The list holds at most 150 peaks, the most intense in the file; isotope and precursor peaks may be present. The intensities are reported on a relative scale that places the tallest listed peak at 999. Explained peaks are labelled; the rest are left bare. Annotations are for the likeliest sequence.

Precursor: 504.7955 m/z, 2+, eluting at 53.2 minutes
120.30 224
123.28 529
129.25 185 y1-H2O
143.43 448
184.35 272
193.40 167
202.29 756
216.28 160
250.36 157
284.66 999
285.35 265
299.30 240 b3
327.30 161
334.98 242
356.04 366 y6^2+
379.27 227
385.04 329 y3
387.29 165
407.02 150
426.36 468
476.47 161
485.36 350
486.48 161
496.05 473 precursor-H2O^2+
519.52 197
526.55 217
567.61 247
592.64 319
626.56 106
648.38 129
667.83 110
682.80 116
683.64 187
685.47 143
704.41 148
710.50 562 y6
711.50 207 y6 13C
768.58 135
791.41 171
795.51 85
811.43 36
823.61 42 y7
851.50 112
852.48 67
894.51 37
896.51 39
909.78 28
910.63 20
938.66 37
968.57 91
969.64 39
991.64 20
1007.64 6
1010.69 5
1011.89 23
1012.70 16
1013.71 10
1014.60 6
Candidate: KGIDPLTHK
Confidence: about even, 40%
Close rivals: KGIDPITHK - about even, 40%; another sequence or form - less likely, 20%
Mass alone cannot separate the I and L versions.
Precursor neutral mass: 1007.576 Da

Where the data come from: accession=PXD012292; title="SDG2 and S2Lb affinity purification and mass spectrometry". This one is from Arabidopsis thaliana. Recorded for this sample: material: seedlings; time: 10 days old. Protease for the digest: trypsin. Data acquired on Orbitrap Fusion. The fragment scans are low resolution (about ±0.5 m/z).